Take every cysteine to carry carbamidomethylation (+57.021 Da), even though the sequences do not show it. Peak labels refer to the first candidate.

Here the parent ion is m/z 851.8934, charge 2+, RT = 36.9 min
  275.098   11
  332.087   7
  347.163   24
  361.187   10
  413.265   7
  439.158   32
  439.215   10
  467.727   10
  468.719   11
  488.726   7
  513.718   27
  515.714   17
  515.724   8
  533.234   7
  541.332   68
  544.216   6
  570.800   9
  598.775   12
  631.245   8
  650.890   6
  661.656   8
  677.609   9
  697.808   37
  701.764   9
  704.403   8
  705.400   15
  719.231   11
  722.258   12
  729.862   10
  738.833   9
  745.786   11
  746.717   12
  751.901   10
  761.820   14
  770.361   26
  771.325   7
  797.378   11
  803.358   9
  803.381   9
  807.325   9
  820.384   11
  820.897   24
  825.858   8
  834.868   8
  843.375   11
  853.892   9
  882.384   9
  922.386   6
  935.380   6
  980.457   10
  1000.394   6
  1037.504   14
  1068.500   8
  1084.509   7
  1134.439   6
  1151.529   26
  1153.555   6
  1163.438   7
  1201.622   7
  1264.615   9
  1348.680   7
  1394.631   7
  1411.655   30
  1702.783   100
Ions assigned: y(5) 541.332, y(6) +Y 704.403, y(8) +EM(+15.99) 980.457, y(9) +G 1037.504, y(10) +N 1151.529, y(11) +I 1264.615, y(12) +M(+15.99) 1411.655, y(13)(2+) +Q 770.361, b(3) +YQM(+15.99) 439.158, y(12)-NH3 1394.631, y(12)-NH3(2+) 697.808, b(2)-NH3 275.098, parent-NH3(2+) 843.375, parent 1702.783
Top candidate: YQM(+15.99)INGEM(+15.99)YPPTVK
Match probability: 0.99
Theoretical neutral mass: 1701.7742 Da
Precursor error: -1.2 ppm
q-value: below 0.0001
Protein's organism: Bos taurus
Precursor neutral mass: 1701.772 Da
Order not fixed by the main ion series: E7-M8, P10-K14

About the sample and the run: The sample is from Bos taurus. Sample details: material: pool of 4 embryos; time: blastocyst. The proteins had been digested by trypsin. Source instrument: timsTOF.